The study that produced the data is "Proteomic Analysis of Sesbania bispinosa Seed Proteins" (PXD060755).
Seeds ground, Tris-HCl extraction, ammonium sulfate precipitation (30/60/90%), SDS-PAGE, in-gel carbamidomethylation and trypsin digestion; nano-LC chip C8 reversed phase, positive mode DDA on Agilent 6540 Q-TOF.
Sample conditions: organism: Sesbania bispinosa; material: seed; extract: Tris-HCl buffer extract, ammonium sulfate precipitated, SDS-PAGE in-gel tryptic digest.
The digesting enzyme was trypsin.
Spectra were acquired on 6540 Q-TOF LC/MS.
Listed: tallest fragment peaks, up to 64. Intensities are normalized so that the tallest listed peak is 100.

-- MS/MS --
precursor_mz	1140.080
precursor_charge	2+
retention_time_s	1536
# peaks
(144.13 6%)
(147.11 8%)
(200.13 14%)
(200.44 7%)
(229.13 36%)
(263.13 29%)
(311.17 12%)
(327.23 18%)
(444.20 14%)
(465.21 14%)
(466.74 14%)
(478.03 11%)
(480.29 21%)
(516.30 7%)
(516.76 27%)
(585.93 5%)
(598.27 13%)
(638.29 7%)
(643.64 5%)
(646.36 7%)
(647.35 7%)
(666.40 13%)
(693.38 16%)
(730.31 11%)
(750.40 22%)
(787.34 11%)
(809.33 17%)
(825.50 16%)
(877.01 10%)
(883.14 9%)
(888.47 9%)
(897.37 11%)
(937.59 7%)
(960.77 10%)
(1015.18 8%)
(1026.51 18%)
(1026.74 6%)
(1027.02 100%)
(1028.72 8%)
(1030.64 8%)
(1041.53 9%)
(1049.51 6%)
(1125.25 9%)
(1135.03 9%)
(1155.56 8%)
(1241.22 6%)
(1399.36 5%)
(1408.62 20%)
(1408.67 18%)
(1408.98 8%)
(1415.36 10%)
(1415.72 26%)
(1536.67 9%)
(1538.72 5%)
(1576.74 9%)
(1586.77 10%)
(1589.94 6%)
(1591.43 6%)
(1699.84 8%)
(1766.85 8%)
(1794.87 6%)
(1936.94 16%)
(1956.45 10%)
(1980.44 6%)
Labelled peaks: y1+ at 147.11; y5+ at 516.30; y9+ at 888.47; y16+ at 1586.77; y17+ at 1699.84; y21++ at 1026.51; b7+ at 693.38; b8+ at 750.40; b11+ at 1049.51; y20-H2O+ at 1936.94; b16-NH3+ at 1576.74; a2+ at 200.13
Proposed peptide: NLPPSAIGDPSNLDAMGLLAANK
Posterior probability: 90%
PTMs: none
Calculated monoisotopic mass: 2278.1627 Da
Matched intensity: 17%